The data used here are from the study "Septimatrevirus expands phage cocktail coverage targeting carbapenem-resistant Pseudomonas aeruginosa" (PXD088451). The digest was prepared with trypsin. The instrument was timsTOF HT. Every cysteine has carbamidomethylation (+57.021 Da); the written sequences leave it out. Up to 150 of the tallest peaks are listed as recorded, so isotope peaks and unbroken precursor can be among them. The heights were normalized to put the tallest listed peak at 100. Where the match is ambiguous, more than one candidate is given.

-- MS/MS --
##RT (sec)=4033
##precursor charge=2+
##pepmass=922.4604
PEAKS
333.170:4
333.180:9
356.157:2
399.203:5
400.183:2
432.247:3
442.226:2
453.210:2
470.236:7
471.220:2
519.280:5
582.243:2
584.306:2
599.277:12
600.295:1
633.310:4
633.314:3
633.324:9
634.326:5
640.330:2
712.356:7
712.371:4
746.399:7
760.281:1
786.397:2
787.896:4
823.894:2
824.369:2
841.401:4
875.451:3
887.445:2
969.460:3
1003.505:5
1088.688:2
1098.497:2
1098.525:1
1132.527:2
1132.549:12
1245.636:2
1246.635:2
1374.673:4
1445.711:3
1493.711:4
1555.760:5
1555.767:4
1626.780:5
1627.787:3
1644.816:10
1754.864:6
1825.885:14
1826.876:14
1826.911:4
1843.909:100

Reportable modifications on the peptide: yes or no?
No reportable modification.

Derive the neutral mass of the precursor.
It comes to 1842.906 Da, via (m/z − 1.00728) × 2.

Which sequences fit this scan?
AQAQAEIEQELNSVKDA
Assignment confidence: 0.99
Other candidates: none

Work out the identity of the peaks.
1843.909 prec+, 599.277 b6+, 1132.549 y10+, 1644.816 y15+, 333.180 y3+, 633.324 y6+, 712.356 b7+, 746.399 y7+, 470.236 b5+, 1754.864 b16+, 1003.505 y9+, 519.280 y5+, 634.326 y6+ isotope, 399.203 b4+, 1555.760 y14-H2O+, 1626.780 y15-H2O+, 841.401 b8+, 1374.673 y12+, 1493.711 b14-H2O+, 1445.711 y13+, 875.451 y8+, 432.247 y4+, 1627.787 y15-H2O+ isotope, 969.460 b9+, 582.243 b6-NH3+, 824.369 b8-NH3+, 1246.635 y11+ isotope, 453.210 b5-NH3+, 1245.636 y11+, 400.183 internal AQAE, 1098.497 b10+